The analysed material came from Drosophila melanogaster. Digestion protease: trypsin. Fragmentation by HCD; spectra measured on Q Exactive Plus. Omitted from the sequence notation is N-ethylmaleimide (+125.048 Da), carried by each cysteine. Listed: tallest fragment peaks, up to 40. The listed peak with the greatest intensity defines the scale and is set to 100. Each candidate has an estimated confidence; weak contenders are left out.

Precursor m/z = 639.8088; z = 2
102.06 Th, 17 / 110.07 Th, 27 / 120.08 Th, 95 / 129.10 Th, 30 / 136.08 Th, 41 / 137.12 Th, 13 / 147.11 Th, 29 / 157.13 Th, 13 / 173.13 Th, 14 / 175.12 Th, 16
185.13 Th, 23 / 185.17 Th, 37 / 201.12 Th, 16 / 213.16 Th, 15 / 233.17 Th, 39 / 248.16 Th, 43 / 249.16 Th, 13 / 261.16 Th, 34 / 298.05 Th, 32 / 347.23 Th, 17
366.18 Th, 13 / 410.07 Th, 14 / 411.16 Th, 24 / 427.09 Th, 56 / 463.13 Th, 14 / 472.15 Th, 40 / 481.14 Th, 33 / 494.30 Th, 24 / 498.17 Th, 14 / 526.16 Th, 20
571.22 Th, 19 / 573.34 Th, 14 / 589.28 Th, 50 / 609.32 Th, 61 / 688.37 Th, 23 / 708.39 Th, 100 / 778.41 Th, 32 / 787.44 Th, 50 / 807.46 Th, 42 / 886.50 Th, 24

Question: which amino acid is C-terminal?
The residue is lysine (K).

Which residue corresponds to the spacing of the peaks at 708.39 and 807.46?
For a gap of 99.07, the match is valine (V), with residue mass 99.07.

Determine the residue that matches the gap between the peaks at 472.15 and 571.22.
With a residue mass of 99.07, valine (V) matches the gap of 99.07.

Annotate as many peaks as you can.
102.06: imm. E
120.08: imm. F
129.10: y1-18
147.11: y1
248.16: y2
347.23: y3
472.15: b3
494.30: y4
571.22: b4
609.32: y5
708.39: y6
807.46: y7

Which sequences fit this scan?
CNEVVDFVTK
Match confidence: 99%
Could also be: n/a